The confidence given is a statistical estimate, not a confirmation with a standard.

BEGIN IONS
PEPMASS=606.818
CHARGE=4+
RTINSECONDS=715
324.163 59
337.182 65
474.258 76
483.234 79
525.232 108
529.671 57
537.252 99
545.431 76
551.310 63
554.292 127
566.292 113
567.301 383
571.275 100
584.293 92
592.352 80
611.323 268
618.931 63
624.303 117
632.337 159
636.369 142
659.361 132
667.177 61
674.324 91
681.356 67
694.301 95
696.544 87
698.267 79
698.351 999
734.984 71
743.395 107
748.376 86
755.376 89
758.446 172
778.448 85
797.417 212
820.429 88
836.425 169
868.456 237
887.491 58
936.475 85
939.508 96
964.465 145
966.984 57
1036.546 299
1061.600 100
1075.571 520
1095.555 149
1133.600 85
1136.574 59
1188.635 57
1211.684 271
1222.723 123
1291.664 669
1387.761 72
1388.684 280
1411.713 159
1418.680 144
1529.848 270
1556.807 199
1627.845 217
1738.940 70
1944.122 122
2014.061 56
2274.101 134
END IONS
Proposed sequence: SEPRTPPAQKGAAPPAAVSGHREL (prob. 90%)
Elemental formula: C104H170N34O33
Calculated mass: 2423.2670 Da
Intensity explained: 48%
Cleavages seen: 11 of 23
Order not fixed by the main ion series: S1-T5, P6-A8, K10-A13, H21-L24
Explained peaks:
- 554.292: y4
- 611.323: y5 +G
- 698.351: y6 +S
- 797.417: y7 +V
- 868.456: y8 +A
- 939.508: y9 +A
- 1036.546: y10 +P
- 1133.600: y11 +P
- 567.301: y11^2
- 571.275: b5
- 836.425: b8 +PPA
- 964.465: b9 +Q
- 1291.664: b13
- 743.395: b15^2 +PP
- 1556.807: b16 +A
- 1627.845: b17 +A
- 1738.940: y18-H2O
- 566.292: b11-H2O^2
- 936.475: a9
- 337.182: int AAPP

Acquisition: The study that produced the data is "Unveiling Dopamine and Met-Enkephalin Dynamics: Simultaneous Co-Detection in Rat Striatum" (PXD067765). Sample from Rattus norvegicus. Conditions of this sample: material: striatal slice releasate; extract: C18 microbead capture. Enzyme: none (no digestion step). Mass spectrometer used: timsTOF Pro 2.